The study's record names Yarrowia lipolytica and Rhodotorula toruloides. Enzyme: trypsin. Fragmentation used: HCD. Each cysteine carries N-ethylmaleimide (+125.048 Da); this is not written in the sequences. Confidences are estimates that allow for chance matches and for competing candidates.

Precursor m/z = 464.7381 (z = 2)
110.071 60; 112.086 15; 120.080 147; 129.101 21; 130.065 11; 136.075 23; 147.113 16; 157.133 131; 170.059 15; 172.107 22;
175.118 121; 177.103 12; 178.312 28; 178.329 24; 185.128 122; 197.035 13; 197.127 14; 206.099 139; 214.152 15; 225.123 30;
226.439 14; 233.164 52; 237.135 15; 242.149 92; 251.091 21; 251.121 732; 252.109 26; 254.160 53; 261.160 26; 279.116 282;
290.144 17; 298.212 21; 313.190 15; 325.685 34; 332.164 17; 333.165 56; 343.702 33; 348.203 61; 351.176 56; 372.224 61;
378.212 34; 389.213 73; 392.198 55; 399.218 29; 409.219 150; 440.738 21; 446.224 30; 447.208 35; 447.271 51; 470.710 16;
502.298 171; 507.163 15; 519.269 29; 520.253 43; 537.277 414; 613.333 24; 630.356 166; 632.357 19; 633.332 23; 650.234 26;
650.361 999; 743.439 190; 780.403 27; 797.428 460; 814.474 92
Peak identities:
m/z 112.086: Imm-R-NH3
m/z 120.080: Imm-F
m/z 175.118: y1
m/z 233.164: int FL-CO
m/z 242.149: int LQ
m/z 251.121: a2
m/z 261.160: int FL
m/z 279.116: b2
m/z 325.685: y5^2
m/z 392.198: b3
m/z 399.218: y6^2
m/z 409.219: y3
m/z 519.269: y4-H2O
m/z 520.253: b4
m/z 537.277: y4
m/z 633.332: y5-NH3
m/z 650.361: y5
m/z 780.403: y6-NH3
m/z 797.428: y6
Call: MFLQSFR
How sure: 0.98
Also possible: -
Modified residues: none
Elemental formula: C43H65N11O10S
Theoretical neutral mass: 927.4637 Da
Precursor error: -2.2 ppm
Share of listed intensity explained: 64%
Bond coverage: 5 of 6
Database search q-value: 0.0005
Order taken from the database: S5-F6